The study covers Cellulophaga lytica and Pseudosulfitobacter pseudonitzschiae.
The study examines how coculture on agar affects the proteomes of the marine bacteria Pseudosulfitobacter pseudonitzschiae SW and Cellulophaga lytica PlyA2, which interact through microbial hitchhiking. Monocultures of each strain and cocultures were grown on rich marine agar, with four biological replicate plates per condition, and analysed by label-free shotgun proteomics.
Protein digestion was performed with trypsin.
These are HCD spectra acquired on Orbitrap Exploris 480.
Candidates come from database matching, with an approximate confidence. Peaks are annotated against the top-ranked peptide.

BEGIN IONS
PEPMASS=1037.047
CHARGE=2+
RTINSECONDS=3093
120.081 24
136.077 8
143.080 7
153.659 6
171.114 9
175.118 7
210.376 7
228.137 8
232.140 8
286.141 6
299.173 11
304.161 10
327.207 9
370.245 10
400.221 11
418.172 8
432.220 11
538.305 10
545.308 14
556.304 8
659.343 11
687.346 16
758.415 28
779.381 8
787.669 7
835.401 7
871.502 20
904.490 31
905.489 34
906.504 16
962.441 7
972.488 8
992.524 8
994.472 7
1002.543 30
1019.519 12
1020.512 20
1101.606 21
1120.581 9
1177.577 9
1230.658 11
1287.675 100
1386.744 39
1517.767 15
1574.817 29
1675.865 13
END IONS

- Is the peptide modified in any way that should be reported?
  Negative.

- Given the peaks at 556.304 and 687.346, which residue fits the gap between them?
  The observed gap, 131.042, agrees with the residue mass of methionine (M), 131.040.

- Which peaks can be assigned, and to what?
  175.118 y1 +R, 304.161 y2 +E, 432.220 y3 +Q, 545.308 y4 +L, 758.415 y6 +NV, 871.502 y7 +L, 1002.543 y8 +M, 1101.606 y9 +V, 1230.658 y10 +E, 1287.675 y11 +G, 1386.744 y12 +V, 1517.767 y13 +M, 1574.817 y14 +G, 1675.865 y15 +T, 171.114 b2 +AV, 327.207 b4 +VG, 556.304 b7 +ATG, 687.346 b8 +M, 972.488 b11 +VGE, 779.381 y14-NH3++, 992.524 y19-H2O++, 538.305 b7-H2O, 228.137 int LN, 286.141 int VGE

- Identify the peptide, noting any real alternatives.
  * AVVGATGMVGEVMLNVLQER (very strong)

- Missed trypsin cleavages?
  It has none.